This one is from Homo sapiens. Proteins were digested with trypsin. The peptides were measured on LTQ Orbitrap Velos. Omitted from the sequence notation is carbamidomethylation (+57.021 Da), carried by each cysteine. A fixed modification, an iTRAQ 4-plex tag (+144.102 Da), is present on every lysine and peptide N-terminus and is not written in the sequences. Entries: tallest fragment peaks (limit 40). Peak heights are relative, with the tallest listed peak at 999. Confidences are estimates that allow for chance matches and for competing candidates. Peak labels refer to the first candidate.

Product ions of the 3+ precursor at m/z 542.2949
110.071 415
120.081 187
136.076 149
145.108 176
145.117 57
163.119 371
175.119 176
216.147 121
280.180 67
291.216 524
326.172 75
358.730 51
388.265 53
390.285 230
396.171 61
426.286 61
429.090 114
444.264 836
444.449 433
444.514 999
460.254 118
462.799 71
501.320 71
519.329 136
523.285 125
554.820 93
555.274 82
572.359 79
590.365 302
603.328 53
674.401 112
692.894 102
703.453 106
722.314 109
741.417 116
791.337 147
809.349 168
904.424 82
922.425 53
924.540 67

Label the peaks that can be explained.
[(291.216, "y1"), (390.285, "y2"), (519.329, "y3"), (590.365, "y4"), (703.453, "y5"), (460.254, "b3"), (722.314, "b5"), (809.349, "b6"), (501.320, "y3-H2O"), (572.359, "y4-H2O"), (791.337, "b6-H2O"), (904.424, "b7-H2O")]

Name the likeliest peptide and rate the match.
SLDM(ox)DSIIAEVK
Probability correct: 0.99
Not ruled out: none